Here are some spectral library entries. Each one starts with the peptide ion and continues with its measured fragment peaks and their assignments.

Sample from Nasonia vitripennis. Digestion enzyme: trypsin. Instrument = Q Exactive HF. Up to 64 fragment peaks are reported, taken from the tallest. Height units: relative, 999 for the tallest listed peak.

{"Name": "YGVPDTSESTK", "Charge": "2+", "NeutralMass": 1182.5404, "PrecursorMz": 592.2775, "peakList": [[84.081,227,"immonium K-17"],[86.097,166],[89.071,93],[102.055,121,"immonium E"],[110.071,193],[129.102,425,"y1-18"],[130.086,79,"y1-17"],[133.060,126],[136.076,473,"immonium Y"],[147.113,143,"y1"],[158.091,92],[169.060,78],[175.119,438],[187.071,140],[213.087,83],[214.082,85],[215.048,79],[221.092,649,"b2"],[232.074,118],[235.143,158],[240.133,106],[257.124,96],[285.010,140],[299.062,91],[318.120,207],[319.653,86],[320.160,137,"b3"],[355.069,557],[361.173,158],[370.177,209],[389.159,210],[411.694,87],[412.688,86],[420.700,129],[425.694,304],[432.199,109],[432.701,424,"y8^2"],[434.699,355],[461.227,176],[461.721,90],[470.218,361],[500.252,85],[519.237,193],[525.730,108],[534.735,86],[535.234,92],[554.242,106],[563.245,226],[574.236,217],[582.754,167],[638.302,212],[652.319,183,"y6"],[666.298,253],[682.285,79],[737.340,113],[739.819,125],[767.347,133,"y7"],[824.374,289],[864.394,999,"y8"],[868.385,105],[921.484,133],[927.462,144],[1010.425,123],[1056.509,91]]}
Conf.: confident, 99%

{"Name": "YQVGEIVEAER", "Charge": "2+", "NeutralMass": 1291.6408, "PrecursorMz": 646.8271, "peakList": [[101.071,59,"immonium Q"],[102.055,46,"immonium E"],[110.071,62],[120.081,155],[129.065,60],[129.102,214],[130.086,50],[136.075,999,"immonium Y"],[147.044,54],[147.076,22],[147.112,94],[173.128,53],[174.087,25],[175.119,201,"y1"],[181.060,24],[181.097,448],[183.149,55],[187.070,26,"int GE"],[199.180,26],[200.139,49,"int QV-28"],[201.123,23],[202.083,88],[215.140,66],[228.135,44,"int QV"],[235.106,24],[240.097,83],[244.164,24],[249.122,62],[258.077,21],[258.108,67],[264.133,23,"a2"],[275.103,189,"b2-17"],[277.116,53],[278.114,38],[292.129,898,"b2"],[315.165,72],[363.185,46],[375.198,69,"y3"],[391.196,65,"b3"],[482.270,47],[504.240,82,"y4"],[556.283,43],[603.310,202,"y5"],[604.322,100],[629.309,55],[637.331,23],[716.391,179,"y6"],[735.375,38],[753.388,55],[765.389,94],[845.427,73,"y7"],[849.420,92],[850.409,22],[866.428,44],[902.456,700,"y8"],[923.461,146],[924.447,41],[960.448,25],[963.528,70],[977.472,92],[1001.525,914,"y9"],[1018.532,68],[1036.545,78],[1112.555,75,"y10-17"]]}
Conf.: confident, 99%

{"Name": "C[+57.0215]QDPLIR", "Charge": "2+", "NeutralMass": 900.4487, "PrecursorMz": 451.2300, "peakList": [[70.066,219,"immonium P"],[72.081,309],[74.060,62],[84.045,127,"immonium Q-17"],[84.081,249],[86.097,999,"immonium L/I"],[87.056,54],[88.040,88,"immonium D"],[101.071,60,"immonium Q"],[102.056,88],[110.071,380],[112.087,44,"immonium R-17"],[116.016,49],[120.081,367],[129.066,85],[129.102,421],[130.087,112],[133.043,226,"a1"],[133.061,54],[136.076,577],[144.011,85],[147.113,191],[155.081,93],[157.133,47],[158.092,167,"y1-17"],[173.078,72],[173.128,60],[175.119,317,"y1"],[178.064,230],[181.060,54],[186.087,81],[187.108,143],[191.117,57],[193.096,102],[195.087,65],[199.180,234],[200.102,45],[201.123,48],[215.102,55],[215.139,60],[219.112,197],[227.175,63],[232.129,105],[240.097,77],[249.673,53,"y4^2"],[260.197,67],[272.069,49,"b2-17"],[283.143,147],[288.202,73,"y2"],[289.096,75,"b2"],[341.191,52],[362.204,50],[388.210,41],[442.226,75,"prec-18^2"],[498.339,584,"y4"],[554.297,70],[590.309,70],[613.369,157,"y5"],[614.362,67],[646.378,61],[675.339,50],[701.422,44],[724.396,53,"y6-17"],[763.443,53]]}
Conf.: confident, 98%